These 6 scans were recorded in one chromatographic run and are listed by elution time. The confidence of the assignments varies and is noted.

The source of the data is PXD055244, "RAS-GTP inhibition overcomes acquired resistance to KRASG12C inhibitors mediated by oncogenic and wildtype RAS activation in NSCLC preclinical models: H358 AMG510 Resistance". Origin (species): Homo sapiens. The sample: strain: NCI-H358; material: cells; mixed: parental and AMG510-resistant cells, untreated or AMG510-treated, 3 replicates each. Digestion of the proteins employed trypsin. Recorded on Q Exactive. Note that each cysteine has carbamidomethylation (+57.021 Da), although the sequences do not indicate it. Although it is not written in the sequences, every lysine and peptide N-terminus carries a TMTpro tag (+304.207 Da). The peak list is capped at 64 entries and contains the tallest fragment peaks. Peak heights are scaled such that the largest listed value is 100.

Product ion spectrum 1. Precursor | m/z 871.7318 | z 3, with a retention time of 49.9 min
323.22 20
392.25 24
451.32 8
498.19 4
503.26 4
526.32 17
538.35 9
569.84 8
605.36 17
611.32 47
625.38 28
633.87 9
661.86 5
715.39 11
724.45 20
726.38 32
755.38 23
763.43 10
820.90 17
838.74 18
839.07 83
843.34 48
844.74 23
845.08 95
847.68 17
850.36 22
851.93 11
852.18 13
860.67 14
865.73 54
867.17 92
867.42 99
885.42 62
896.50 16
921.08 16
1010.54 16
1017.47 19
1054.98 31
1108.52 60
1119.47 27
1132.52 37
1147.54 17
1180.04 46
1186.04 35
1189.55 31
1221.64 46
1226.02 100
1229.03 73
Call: AGKGESAGY[Phospho]MEPY[Phospho]EAQR isolated at M+1
Confidence: very strong, 99%
Other candidates: none found
Elemental formula: C94[13C]14H170N24[15N]4O40P2S
Calculated mass: 2611.1676 Da
Explained intensity: 23%
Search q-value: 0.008
Source protein: SH2 domain-containing adapter protein B (SHB, Q15464)
Annotation: 503.26 = y(4) | 526.32 = b(5)²⁺ | 569.84 = b(6)²⁺ | 605.36 = b(7)²⁺ | 633.87 = b(8)²⁺ | 755.38 = b(9)²⁺ | 820.90 = b(10)²⁺ | 838.74 = parent-H3PO4³⁺ | 839.07 = parent-H3PO4³⁺ iso1 | 843.34 = y(6) | 865.73 = parent-NH3³⁺ | 885.42 = b(11)²⁺

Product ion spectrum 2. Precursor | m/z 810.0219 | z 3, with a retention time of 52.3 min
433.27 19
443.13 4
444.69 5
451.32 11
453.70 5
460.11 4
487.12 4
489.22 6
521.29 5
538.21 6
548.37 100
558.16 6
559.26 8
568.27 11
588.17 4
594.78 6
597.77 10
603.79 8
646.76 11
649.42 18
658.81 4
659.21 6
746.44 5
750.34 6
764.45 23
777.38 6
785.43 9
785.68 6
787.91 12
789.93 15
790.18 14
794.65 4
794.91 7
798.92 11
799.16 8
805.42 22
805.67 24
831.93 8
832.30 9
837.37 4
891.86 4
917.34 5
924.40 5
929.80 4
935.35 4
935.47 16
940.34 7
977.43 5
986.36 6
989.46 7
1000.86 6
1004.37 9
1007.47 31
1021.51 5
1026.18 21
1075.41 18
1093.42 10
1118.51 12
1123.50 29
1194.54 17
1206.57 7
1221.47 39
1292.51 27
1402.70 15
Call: TDS[Phospho]CSSAQAQY[Phospho]DTPK isolated at M+1
Confidence: strong, 90%
Other candidates: TDSCS[Phospho]SAQAQY[Phospho]DTPK isolated at M+1 - very weak, 5%
The fragments leave the site open.
Elemental formula: C82[13C]14H155N21[15N]4O41P2S
Calculated mass: 2426.0359 Da
Explained intensity: 59%
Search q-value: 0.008
Source protein: Discoidin, CUB and LCCL domain-containing protein 2 (DCBLD2, Q96PD2)
Annotation, assuming the first: 443.13 = AQY[Phospho] internal | 451.32 = y(1) | 460.11 = Y[Phospho]DT internal | 487.12 = QY[Phospho]D internal | 521.29 = b(2) | 548.37 = y(2) | 558.16 = AQY[Phospho]D internal | 559.26 = y(6)-H2O²⁺ | 568.27 = y(6)²⁺ | 588.17 = QY[Phospho]DT internal | 594.78 = y(7)-H2O²⁺ | 603.79 = y(7)²⁺ | 649.42 = y(3) | 658.81 = y(8)-H2O²⁺ | 746.44 = y(4)-H2O | 750.34 = b(4)-H3PO4 | 764.45 = y(4) | 837.37 = b(5)-H3PO4 | 917.34 = b(5)-H2O | 924.40 = b(6)-H3PO4 | 935.35 = b(5) | 989.46 = y(5)-H2O | 1004.37 = b(6)-H2O | 1007.47 = y(5) | 1075.41 = b(7)-H2O | 1093.42 = b(7) | 1118.51 = y(6)-NH3 | 1123.50 = b(8)-H3PO4 | 1194.54 = b(9)-H3PO4 | 1206.57 = y(7) | 1221.47 = b(8) | 1292.51 = b(9)

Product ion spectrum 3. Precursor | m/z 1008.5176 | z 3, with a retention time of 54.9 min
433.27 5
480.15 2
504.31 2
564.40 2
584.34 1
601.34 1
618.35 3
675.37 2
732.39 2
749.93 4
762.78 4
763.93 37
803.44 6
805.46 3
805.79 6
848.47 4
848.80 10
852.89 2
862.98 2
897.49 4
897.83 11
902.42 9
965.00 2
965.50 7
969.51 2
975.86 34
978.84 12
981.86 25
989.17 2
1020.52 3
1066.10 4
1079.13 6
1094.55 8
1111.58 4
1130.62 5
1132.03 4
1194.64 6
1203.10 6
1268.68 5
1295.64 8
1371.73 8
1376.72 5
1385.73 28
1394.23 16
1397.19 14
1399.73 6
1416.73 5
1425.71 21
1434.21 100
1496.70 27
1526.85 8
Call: QANGGAYQKPTKQEEFY[Phospho]A isolated at M+1
Confidence: strong, 85%
Other candidates: none found
Elemental formula: C114[13C]21H208N27[15N]6O42P
Calculated mass: 3021.5419 Da
Explained intensity: 27%
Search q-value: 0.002
Source protein: Syndecan-1 (SDC1, P18827)
Annotation: 433.27 = b(1) | 480.15 = y(3) | 504.31 = b(2) | 618.35 = b(3) | 675.37 = b(4) | 732.39 = b(5) | 763.93 = b(9)²⁺ | 803.44 = b(6) | 862.98 = b(11)²⁺ | 965.00 = y(10)²⁺ | 965.50 = y(10)²⁺ iso1 | 1020.52 = y(11)-NH3²⁺ | 1079.13 = b(12)²⁺ | 1094.55 = b(8) | 1203.10 = y(15)²⁺ | 1295.64 = y(17)²⁺ | 1496.70 = y(9) | 1526.85 = b(9)

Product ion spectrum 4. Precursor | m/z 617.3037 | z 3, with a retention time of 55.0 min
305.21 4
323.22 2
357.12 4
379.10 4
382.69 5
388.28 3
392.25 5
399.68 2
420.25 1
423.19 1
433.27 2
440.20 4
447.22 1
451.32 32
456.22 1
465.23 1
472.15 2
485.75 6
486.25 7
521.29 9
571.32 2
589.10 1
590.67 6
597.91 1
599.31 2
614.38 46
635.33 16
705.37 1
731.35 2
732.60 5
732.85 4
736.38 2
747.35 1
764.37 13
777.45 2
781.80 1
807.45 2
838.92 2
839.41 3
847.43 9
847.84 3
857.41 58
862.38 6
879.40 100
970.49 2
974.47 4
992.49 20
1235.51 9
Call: SENEDIY[Phospho]YK isolated at M+1
Confidence: very strong, 99%
Other candidates: none found
Elemental formula: C67[13C]14H124N13[15N]4O29P
Calculated mass: 1847.8840 Da
Explained intensity: 83%
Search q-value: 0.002
Source protein: Adhesion G protein-coupled receptor L2 (ADGRL2, O95490)
Annotation: 305.21 = whole tag | 357.12 = IY[Phospho] internal | 392.25 = b(1) | 451.32 = y(1) | 472.15 = DIY[Phospho] internal | 485.75 = y(4)²⁺ | 486.25 = y(4)²⁺ iso1 | 521.29 = b(2) | 614.38 = y(2) | 635.33 = b(3) | 736.38 = a(4) | 747.35 = b(4)-NH3 | 764.37 = b(4) | 839.41 = y(3)-H2O | 857.41 = y(3) | 862.38 = b(5)-NH3 | 879.40 = b(5) | 970.49 = y(4) | 974.47 = b(6)-H2O | 992.49 = b(6) | 1235.51 = b(7)

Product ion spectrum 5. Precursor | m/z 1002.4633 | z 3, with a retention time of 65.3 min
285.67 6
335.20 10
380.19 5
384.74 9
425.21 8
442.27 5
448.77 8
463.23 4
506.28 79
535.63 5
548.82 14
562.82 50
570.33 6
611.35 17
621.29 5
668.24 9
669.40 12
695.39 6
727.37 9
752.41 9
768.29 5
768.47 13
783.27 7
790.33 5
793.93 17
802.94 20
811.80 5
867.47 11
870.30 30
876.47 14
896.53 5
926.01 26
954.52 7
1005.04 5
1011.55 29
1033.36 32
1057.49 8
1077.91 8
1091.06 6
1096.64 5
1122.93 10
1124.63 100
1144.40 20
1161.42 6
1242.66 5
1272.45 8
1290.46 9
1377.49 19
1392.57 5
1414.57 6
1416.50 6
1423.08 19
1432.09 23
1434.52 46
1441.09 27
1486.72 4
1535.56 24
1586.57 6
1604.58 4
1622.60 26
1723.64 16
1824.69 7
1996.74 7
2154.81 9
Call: KNASSVSQDSWEQNY[Phospho]SPGEGF
Confidence: very weak, 20%
Other candidates: KNASSVSQDSWEQNYS[Phospho]PGEGF - very weak, 15%
The fragments leave the site open.
Annotation, assuming the first: 548.82 = b(5)²⁺ | 1096.64 = b(5) | 1723.64 = y(14) | 1996.74 = y(17) | 2154.81 = y(19)

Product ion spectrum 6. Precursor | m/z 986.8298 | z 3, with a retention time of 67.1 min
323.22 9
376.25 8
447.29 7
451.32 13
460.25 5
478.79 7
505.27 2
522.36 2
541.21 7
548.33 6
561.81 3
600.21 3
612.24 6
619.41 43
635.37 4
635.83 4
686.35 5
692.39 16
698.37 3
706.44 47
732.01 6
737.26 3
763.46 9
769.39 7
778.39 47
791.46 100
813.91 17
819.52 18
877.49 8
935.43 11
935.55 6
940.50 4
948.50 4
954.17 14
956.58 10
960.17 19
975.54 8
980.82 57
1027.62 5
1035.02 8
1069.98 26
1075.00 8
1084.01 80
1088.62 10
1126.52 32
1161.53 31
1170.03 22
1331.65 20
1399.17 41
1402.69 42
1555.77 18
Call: AATSGVPSIY[Phospho]APSTY[Phospho]AHLSPAK isolated at M+1
Confidence: very strong, 99%
Other candidates: none found
Elemental formula: C115[13C]14H205N27[15N]4O43P2
Calculated mass: 2956.4634 Da
Explained intensity: 82%
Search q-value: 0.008
Source protein: Lipolysis-stimulated lipoprotein receptor (LSR, Q86X29)
Annotation: 376.25 = b(1) | 447.29 = b(2) | 451.32 = y(1) | 478.79 = y(6)²⁺ | 522.36 = y(2) | 541.21 = PSIY[Phospho] internal | 548.33 = b(3) | 600.21 = PSTY[Phospho]A internal | 612.24 = PSIY[Phospho]A internal | 619.41 = y(3) | 635.37 = b(4) | 635.83 = y(8)²⁺ | 686.35 = y(9)²⁺ | 692.39 = b(5) | 706.44 = y(4) | 737.26 = PSTY[Phospho]AH internal | 763.46 = a(6) | 769.39 = y(11)-H2O²⁺ | 778.39 = y(11)²⁺ | 791.46 = b(6) | 813.91 = y(12)²⁺ | 819.52 = y(5) | 935.43 = y(13)²⁺ | 956.58 = y(6) | 975.54 = b(8) | 980.82 = parent-NH3³⁺ | 1027.62 = y(7) | 1069.98 = b(17)²⁺ | 1075.00 = y(16)-H2O²⁺ | 1084.01 = y(16)²⁺ | 1088.62 = b(9) | 1126.52 = b(18)²⁺ | 1170.03 = b(19)²⁺ | 1331.65 = b(10) | 1402.69 = b(11) | 1555.77 = y(11)